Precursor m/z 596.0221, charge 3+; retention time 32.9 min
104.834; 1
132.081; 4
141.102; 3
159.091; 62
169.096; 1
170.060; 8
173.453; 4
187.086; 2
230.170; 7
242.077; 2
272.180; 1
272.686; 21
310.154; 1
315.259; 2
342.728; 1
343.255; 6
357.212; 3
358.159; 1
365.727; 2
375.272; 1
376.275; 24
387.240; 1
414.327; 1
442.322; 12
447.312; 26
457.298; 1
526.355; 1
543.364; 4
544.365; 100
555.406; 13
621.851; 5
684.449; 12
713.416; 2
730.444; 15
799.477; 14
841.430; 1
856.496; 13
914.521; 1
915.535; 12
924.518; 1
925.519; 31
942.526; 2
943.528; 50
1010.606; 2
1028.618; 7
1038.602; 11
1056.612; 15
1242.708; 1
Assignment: [TMT6plex]-LVLEDGSIWPAK[TMT6plex], 99%
Chemical formula: C78[13C]8H138N16[15N]2O22
Calculated mass: 1785.0442 Da
Precursor error: +0.1 ppm
Intensity explained: 91%
Stretches of unproven order: none
Peak assignments: {"int. PA-CO": 141.102, "imm(W)": 159.091, "int. PA": 169.096, "tag ion": 230.170, "y3^2": 272.686, "a1": 315.259, "b1": 343.255, "y4-NH3^2": 357.212, "int. LED": 358.159, "y4^2": 365.727, "y1": 376.275, "a2": 414.327, "b2": 442.322, "y2": 447.312, "y3-H2O": 526.355, "y3": 544.365, "b3": 555.406, "b4": 684.449, "y4-NH3": 713.416, "y4": 730.444, "b5": 799.477, "b6": 856.496, "a7": 915.535, "b7-H2O": 925.519, "b7": 943.528, "a8": 1028.618, "b8-H2O": 1038.602, "b8": 1056.612}

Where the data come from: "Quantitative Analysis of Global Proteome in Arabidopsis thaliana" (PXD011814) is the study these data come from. Taxon: Arabidopsis thaliana. Quantitative proteomics of Arabidopsis thaliana seedlings comparing the gr1 mutant with wild type. Samples were TMT 6-plex labelled, pooled and fractionated by high pH reverse-phase HPLC, so each run is one fraction of the mixed sample. Sample conditions: material: seedling. Digestion of the proteins employed trypsin. Instrument: Q Exactive; fragmentation: HCD.